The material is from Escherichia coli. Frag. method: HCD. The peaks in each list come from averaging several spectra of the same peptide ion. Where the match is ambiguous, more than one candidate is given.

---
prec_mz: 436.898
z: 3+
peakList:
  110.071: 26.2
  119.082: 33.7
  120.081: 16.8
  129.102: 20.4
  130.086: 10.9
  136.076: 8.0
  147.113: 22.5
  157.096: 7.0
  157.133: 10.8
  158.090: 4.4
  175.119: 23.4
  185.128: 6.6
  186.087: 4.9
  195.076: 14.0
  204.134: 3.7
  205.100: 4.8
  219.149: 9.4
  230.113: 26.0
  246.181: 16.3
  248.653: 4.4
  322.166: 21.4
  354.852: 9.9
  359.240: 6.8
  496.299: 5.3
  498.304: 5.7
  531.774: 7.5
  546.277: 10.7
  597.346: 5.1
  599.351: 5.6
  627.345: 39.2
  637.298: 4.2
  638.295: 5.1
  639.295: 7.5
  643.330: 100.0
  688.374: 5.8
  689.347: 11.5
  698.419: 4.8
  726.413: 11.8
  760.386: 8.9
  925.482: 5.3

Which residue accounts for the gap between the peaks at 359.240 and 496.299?
Between the peaks lies a gap of 137.059, matching histidine (H), for which the residue mass is 137.059.

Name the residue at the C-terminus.
Arginine [R].

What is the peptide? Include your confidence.
FVHNDVTHLAR - 99%

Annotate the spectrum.
175.12 y1, 359.24 y3, 496.30 y4, 248.65 y4^2, 597.35 y5, 925.48 y8, 531.77 y9^2, 354.85 y9^3, 158.09 y1-17, 219.15 a2, 110.07 imm H, 120.08 imm F